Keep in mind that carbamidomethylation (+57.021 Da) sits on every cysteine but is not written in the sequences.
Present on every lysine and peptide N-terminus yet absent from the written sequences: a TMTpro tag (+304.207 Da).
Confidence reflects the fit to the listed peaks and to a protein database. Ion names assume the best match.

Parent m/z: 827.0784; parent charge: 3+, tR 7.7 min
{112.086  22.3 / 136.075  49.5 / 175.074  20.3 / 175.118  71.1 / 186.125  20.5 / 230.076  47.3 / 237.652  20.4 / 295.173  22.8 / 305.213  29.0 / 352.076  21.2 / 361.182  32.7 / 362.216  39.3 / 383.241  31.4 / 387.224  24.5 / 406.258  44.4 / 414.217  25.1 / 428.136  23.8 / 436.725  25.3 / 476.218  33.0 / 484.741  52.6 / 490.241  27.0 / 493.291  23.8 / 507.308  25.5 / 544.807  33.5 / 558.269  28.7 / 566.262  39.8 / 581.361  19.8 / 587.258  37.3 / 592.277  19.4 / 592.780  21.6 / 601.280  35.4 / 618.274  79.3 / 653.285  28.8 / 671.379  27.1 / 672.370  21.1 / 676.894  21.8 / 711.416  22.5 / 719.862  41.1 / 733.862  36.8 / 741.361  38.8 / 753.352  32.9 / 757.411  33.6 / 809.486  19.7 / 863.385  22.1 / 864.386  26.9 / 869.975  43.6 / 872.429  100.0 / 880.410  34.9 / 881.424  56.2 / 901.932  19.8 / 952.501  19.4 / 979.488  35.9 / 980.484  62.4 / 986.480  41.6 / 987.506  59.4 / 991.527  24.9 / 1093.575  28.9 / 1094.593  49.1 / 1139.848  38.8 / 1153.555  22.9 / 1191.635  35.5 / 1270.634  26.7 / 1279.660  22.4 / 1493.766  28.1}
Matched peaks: y1 (175.118), y3 (361.182), y5 (653.285), y7 (880.410), y8 (979.488), y8^2 (490.241), y10 (1191.635), y13 (1493.766), b1 (406.258), b2 (507.308), b4 (757.411), b5 (872.429), b6 (986.480), y7-17 (863.385), SSVL internal (387.224), Imm-R-17 (112.086), Imm-Y (136.075), whole tag (305.213)
Best match: TTYSDNQSSVLVQVYEGER
Probability: 99%
PTMs: only the fixed ones | Formula: C100[13C]7H168N26[15N]2O39 | Calculated mass: 2478.2199 Da | Error: -2.6 ppm | Cleavages seen: 11 of 18 | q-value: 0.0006 | Source protein: Heat shock-related 70 kDa protein 2 (HSPA2, P54652) | Residues: 432-450 | Taxon: Homo sapiens

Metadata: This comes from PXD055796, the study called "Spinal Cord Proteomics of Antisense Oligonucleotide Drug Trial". The biological source of the sample is Homo sapiens. Digestion of the proteins employed trypsin. Instrument = Orbitrap Astral; fragmentation = HCD.